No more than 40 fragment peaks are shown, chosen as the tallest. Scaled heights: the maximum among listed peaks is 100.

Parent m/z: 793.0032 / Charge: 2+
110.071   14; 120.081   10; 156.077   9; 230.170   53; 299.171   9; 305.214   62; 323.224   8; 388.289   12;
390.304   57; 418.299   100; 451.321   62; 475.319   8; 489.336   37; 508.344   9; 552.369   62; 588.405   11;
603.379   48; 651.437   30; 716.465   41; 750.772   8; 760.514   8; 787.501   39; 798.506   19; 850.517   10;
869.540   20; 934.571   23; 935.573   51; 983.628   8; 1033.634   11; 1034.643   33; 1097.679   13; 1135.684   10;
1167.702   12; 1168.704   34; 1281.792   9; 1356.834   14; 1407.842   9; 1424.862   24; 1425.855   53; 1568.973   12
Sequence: (+304.21)-IANLAFVTK(+304.21) (confidence 99%)
PTMs: a TMTpro tag on the N-terminus and a TMTpro tag on K9 | Precursor mass error: +1.4 ppm | Intensity explained: 60% | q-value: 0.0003 | Neutral mass: 1583.992 Da | Order not fixed by the main ion series: none
Annotation: F immonium at 120.08; internal ANL at 299.17; tag ion at 305.21; a1 at 390.30; b1 at 418.30; y1 at 451.32; b2 at 489.34; y2 at 552.37; b3 at 603.38; y3 at 651.44; b4 at 716.47; b5 at 787.50; y4 at 798.51; y5 at 869.54; b6 at 934.57; b7 at 1033.63; y8 at 1167.70

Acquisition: Sampled organism(s): Mus musculus. Sample details: strain: C57BL/6J; genotype: wild type; mixed in run: ages 6, 15, 24 and 30 months. Proteolysis: trypsin. The instrument used was Orbitrap Fusion Lumos.